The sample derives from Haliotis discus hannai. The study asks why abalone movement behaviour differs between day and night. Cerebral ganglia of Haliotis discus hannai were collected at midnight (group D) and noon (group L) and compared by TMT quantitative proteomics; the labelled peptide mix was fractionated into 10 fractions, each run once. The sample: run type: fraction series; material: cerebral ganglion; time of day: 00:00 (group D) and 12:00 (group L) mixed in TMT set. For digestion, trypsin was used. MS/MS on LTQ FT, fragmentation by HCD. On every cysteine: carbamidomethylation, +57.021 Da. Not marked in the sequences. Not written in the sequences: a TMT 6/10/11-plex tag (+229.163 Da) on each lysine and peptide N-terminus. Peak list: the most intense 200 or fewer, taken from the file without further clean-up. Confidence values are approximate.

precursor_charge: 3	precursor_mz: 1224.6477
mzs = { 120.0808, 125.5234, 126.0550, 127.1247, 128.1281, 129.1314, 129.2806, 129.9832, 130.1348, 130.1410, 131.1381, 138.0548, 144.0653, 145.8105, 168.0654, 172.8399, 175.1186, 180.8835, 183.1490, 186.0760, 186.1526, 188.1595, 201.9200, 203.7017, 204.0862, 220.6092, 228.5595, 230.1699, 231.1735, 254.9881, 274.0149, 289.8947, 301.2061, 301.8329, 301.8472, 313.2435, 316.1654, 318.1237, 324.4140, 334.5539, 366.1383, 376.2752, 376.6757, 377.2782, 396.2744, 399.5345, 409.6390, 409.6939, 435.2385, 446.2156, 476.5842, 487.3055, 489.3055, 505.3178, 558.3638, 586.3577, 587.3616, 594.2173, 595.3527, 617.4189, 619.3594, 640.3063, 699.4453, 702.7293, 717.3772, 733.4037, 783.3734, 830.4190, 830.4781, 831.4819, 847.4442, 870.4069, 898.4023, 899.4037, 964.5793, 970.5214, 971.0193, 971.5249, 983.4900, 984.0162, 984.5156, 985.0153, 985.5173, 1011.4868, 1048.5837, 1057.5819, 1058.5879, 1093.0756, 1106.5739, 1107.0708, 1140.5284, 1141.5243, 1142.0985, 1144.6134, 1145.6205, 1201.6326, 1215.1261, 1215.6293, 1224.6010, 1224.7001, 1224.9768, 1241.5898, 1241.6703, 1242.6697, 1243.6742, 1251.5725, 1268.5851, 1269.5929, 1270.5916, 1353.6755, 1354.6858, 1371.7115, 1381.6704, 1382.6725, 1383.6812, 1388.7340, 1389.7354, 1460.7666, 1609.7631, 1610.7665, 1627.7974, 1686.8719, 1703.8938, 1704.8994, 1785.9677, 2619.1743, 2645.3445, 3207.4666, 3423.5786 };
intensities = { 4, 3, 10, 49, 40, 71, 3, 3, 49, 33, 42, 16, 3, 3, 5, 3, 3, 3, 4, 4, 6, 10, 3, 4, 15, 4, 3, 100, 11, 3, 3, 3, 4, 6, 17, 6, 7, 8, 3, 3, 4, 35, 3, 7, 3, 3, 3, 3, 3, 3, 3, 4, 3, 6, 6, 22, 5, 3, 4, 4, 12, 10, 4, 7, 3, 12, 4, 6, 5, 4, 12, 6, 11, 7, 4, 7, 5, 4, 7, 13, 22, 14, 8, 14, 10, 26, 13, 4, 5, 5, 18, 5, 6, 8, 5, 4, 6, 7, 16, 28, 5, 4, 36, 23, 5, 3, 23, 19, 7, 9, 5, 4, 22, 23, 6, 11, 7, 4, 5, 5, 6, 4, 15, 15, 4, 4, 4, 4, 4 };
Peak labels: y1+ at 376.28; y2+ at 505.32; y3+ at 619.36; y4+ at 733.40; y5+ at 847.44; y7+ at 1057.58; y8+ at 1144.61; y9+ at 1241.67; y10+ at 1388.73; y13+ at 1703.89; b1+ at 301.21; y2-H2O+ at 487.31; y5-NH3+ at 830.42; y10-NH3+ at 1371.71; y13-NH3+ at 1686.87; internal PFA at 316.17; F immonium at 120.08; whole tag at 230.17; reporter at 127.12; reporter at 128.13; reporter at 129.13; reporter at 130.13; reporter at 130.14; reporter at 131.14; whole tag isotope at 231.17; y1+ isotope at 377.28; y7+ isotope at 1058.59; y8+ isotope at 1145.62; y9+ isotope at 1242.67; y9+ 2nd isotope at 1243.67; y10+ isotope at 1389.74; y13+ isotope at 1704.90
Top hit: AHCAQSIEQLPM[+15.9949]KPFAFPSPLNNNEK [75%]; AH[+15.9949]CAQSIEQLPMKPFAFPSPLNNNEK [10%]
Same sequence; the site is what is uncertain.
Measured neutral mass: 3670.921 Da